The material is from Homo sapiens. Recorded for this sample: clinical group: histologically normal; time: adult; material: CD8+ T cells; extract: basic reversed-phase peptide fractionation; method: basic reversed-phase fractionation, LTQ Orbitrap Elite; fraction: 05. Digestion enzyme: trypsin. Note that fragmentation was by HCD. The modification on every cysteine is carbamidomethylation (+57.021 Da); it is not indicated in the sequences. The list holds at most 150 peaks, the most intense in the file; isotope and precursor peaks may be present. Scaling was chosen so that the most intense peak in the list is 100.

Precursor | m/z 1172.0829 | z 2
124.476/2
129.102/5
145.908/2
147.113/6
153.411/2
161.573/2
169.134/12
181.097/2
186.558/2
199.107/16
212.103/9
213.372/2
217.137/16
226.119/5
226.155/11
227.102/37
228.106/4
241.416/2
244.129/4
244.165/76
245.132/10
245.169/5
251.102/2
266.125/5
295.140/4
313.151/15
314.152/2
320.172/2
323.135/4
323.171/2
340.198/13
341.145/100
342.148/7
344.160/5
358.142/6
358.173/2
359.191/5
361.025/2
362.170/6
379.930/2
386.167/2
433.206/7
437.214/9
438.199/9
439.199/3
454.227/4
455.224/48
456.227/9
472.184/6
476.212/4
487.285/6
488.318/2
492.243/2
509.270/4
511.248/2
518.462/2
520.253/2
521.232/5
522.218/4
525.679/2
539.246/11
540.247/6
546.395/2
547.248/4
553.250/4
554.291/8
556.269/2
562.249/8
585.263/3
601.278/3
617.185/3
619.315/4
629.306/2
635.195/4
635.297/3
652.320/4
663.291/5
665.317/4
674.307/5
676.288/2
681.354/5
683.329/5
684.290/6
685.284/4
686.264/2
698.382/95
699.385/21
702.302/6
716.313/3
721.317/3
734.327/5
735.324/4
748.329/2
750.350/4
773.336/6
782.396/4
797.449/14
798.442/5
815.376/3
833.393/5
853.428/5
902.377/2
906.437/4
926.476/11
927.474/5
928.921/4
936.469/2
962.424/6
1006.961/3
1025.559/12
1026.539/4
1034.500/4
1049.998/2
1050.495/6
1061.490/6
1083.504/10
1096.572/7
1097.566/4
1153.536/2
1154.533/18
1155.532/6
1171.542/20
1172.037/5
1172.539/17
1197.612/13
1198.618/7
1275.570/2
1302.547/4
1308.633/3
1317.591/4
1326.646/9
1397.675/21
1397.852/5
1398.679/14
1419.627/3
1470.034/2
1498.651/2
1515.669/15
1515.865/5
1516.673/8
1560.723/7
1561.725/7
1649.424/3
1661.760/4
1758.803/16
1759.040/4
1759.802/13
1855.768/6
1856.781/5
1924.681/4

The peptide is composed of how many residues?
21 residues in total.

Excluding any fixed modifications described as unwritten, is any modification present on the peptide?
None.

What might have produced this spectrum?
LMPENPTYAETAVEVPNKDPK, probability 99%

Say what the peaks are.
y1-H2O (129.102) | y1 (147.113) | a2 (217.137) | y2-H2O (226.155) | y2 (244.165) | b2 (245.132) | y2 isotope (245.169) | internal NPT-H2O (295.140) | internal NPT (313.151) | internal NPT isotope (314.152) | internal PEN-H2O (323.135) | internal PNK (340.198) | internal PEN (341.145) | internal PEN isotope (342.148) | internal PTY-H2O (344.160) | internal MPE (358.142) | internal NKD (358.173) | y3 (359.191) | internal PTY (362.170) | internal PTYA (433.206) | internal PENP (438.199) | internal PENP isotope (439.199) | internal PNKD (455.224) | internal PNKD isotope (456.227) | internal MPEN (472.184) | internal NPTY (476.212) | y4 (487.285) | internal PENPT (539.246) | internal PENPT isotope (540.247) | internal PTYAE (562.249) | b5 (585.263) | internal PTYAET (663.291) | y6-NH3 (681.354) | y6 (698.382) | y6 isotope (699.385) | internal PENPTY (702.302) | y7 (797.449) | y8 (926.476) | y8 isotope (927.474) | y9 (1025.559) | y19++ (1049.998) | b19++ (1050.495)

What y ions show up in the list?
y1, y2, y3, y4, y6, y7, y8, y9 and y19.